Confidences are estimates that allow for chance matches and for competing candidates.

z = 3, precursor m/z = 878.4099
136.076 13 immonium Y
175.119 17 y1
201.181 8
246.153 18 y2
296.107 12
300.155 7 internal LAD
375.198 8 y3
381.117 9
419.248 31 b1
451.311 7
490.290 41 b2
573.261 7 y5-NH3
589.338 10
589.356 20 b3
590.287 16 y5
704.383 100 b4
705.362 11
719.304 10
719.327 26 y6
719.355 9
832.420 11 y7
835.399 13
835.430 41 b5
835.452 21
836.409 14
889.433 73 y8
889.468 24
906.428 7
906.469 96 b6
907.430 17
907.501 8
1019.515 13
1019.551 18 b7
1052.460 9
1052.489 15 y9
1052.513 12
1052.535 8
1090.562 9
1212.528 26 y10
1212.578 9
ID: [iTRAQ8plex]-NAVDMALADSEC[Carbamidomethyl]YGLENTEAR
Confidence in the match: 99%
Next best: none
Mods: an iTRAQ 8-plex tag on the N-terminus and carbamidomethylation on C12
Calculated mass: 2632.2052 Da
Precursor error: +1.0 ppm
Stretches of unproven order: A8-E11, N17-T18

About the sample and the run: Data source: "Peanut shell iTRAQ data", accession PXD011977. The analysed material came from Arachis hypogaea. Sample details: run type: fraction series; material: shell; extract: high-pH reversed-phase peptide fraction; itraq channels: mixed treatment conditions. Digestion was done with trypsin. MS used: TripleTOF 5600.